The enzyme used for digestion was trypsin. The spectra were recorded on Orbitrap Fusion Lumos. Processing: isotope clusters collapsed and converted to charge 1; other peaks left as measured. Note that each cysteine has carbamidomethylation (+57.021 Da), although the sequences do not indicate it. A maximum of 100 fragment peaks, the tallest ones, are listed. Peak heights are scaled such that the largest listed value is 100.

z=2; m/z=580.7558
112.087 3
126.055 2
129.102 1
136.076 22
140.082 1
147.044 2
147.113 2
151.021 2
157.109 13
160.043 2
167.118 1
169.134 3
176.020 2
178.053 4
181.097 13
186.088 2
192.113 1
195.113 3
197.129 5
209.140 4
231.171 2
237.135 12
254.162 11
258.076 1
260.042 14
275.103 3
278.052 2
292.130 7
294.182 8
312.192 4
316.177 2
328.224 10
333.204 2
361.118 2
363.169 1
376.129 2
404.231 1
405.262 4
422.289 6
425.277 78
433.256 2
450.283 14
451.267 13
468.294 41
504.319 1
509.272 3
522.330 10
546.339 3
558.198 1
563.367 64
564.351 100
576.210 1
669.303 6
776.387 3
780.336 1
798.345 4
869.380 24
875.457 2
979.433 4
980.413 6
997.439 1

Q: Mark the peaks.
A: 147.113 (y1 +K), 294.182 (y2 +F), 509.272 (y4 +SQ), 669.303 (y5 +C), 798.345 (y6 +E), 869.380 (y7 +A), 997.439 (y8 +Q), 292.130 (b2 +YQ), 363.169 (b3 +A), 129.102 (y1-H2O), 404.231 (y3-H2O), 780.336 (y6-H2O), 979.433 (y8-H2O), 980.413 (y8-NH3), 275.103 (b2-NH3), 136.076 (Y immonium)

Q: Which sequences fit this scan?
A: YQAECSQFK
P(correct): 99%

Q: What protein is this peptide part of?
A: Desmoplakin (Dsp, E9Q557), residues 1077 to 1085.

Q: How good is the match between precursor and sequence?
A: By calculation the m/z is 580.7557, which means an error of +0.2 ppm.

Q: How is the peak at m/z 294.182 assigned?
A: The ion at m/z 294.182 is y2, corresponding to the last 2 residues (FK), charge 1+.

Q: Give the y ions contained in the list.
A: y1, y2, y4, y5, y6, y7 and y8.